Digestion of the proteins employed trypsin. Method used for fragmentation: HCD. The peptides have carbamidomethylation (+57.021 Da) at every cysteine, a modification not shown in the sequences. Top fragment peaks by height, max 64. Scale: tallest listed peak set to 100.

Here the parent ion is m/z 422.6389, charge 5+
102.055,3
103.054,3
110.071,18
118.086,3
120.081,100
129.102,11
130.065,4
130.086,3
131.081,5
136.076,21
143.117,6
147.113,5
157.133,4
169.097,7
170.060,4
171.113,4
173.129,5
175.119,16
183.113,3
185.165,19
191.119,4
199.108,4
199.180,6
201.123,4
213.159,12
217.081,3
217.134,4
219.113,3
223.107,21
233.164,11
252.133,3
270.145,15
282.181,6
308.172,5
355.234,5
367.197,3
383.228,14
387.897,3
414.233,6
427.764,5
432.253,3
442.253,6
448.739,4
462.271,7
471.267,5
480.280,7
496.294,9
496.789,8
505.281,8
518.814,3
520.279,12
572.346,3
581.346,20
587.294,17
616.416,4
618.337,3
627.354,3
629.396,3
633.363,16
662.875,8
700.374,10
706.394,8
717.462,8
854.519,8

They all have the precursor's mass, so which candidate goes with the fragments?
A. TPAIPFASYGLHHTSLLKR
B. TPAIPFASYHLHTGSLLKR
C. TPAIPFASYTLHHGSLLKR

Candidate A.

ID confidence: 0.99
Peaks accounted for: imm. H = 110.071; imm. F = 120.081; imm. Y = 136.076; int(PA) = 169.097; a2 = 171.113; int(SL-28) = 173.129; y1 = 175.119; int(SL-18) = 183.113; int(FA-28) = 191.119; b2 = 199.108; int(SL) = 201.123; int(FA) = 219.113; b3-18 = 252.133; b3 = 270.145; int(PAI) = 282.181; int(GLH) = 308.172; a4 = 355.234; b4 = 383.228; y10^3+ = 387.897; y7^2+ = 427.764; y11^3+ = 442.253; b5-18 = 462.271; y12^3+ = 471.267; b5 = 480.280; y8^2+ = 496.294; y10-18^2+ = 572.346; y10^2+ = 581.346; y5 = 616.416; b6 = 627.354; y11^2+ = 662.875; y12^2+ = 706.394; y6 = 717.462; y7 = 854.519